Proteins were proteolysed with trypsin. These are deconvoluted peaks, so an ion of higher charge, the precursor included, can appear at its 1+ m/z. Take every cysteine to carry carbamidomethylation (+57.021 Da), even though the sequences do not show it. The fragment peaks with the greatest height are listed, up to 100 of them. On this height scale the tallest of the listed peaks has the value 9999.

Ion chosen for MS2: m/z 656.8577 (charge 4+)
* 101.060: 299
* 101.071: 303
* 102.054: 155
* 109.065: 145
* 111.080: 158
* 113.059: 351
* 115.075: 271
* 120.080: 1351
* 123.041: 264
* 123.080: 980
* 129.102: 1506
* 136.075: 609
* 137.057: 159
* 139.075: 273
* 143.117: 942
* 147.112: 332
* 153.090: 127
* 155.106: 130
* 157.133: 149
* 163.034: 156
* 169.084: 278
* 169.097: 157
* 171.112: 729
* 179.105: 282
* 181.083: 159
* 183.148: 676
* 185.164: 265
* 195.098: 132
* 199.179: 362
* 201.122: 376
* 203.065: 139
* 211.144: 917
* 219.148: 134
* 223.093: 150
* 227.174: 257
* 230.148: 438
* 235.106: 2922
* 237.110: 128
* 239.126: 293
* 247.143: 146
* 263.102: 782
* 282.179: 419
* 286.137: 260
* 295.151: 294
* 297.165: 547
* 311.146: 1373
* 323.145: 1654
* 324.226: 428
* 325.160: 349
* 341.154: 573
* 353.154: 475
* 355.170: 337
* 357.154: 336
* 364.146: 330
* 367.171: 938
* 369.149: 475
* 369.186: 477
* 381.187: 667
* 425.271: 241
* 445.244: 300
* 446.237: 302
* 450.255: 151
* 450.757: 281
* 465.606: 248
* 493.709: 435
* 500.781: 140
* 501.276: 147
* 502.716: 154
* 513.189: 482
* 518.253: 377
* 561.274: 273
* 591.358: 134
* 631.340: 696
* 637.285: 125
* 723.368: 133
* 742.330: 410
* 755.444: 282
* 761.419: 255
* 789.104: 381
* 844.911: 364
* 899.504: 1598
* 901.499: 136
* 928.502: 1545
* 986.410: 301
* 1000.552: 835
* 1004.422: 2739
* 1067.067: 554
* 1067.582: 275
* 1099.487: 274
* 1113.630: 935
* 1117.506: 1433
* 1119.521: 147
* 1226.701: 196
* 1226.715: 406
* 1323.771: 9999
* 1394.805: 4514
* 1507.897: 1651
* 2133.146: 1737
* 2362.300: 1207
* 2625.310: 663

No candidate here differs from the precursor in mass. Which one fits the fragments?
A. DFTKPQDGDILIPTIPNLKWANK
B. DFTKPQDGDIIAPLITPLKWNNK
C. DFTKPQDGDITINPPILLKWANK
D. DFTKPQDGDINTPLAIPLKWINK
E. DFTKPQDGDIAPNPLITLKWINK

Which one? B, DFTKPQDGDIIAPLITPLKWNNK. Matched b and y ions: 12 for A, 20 for B, 10 for C, 10 for D and 10 for E.

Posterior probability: 0.99
Fragment matches: 1323.771: y11+, 1394.805: y12+, 235.106: a2+, 1004.422: b9+, 2133.146: y19+, 1507.897: y13+, 899.504: y7+, 129.102: y1-H2O+, 1117.506: b10+, 120.080: imm F, 2362.300: y21+, 1113.630: y9+, 211.144: internal PL, 1000.552: y8+, 263.102: b2+, 183.148: internal PL-CO, 513.189: internal PQDGD, 230.148: internal TK, 493.709: b9-H2O++, 324.226: internal PLI, 282.179: internal IAP, 1226.715: y10+, 199.179: internal II-CO, 147.112: y1+, 364.146: b3+, 101.071: imm Q, 986.410: b9-H2O+, 295.151: b5++, 1099.487: b10-H2O+, 561.274: y4+, 286.137: internal GDI, 227.174: internal II, 465.606: y12+++, 425.271: internal PLIT, 169.097: internal AP, 502.716: b9++, 450.255: y7++, 500.781: y8++